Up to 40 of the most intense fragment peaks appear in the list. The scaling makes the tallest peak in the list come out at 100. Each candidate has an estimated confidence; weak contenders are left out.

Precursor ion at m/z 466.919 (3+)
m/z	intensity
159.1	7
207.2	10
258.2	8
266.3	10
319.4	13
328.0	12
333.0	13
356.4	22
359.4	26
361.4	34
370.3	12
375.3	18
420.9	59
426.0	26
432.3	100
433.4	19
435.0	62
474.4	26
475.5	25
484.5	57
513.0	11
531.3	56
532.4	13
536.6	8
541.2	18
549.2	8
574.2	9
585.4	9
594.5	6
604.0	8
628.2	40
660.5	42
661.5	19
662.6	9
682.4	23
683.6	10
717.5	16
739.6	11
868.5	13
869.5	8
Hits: no confident match

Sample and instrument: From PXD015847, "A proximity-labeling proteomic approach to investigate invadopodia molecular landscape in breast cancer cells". The sample was sourced from Homo sapiens. Experimental condition: strain: MDA-MB-231; material: cells; extract: avidin pulldown of biotinylated proteins. Protein digestion was performed with trypsin. MS used: LTQ Orbitrap Velos. The fragment scans are low resolution (about ±0.5 m/z).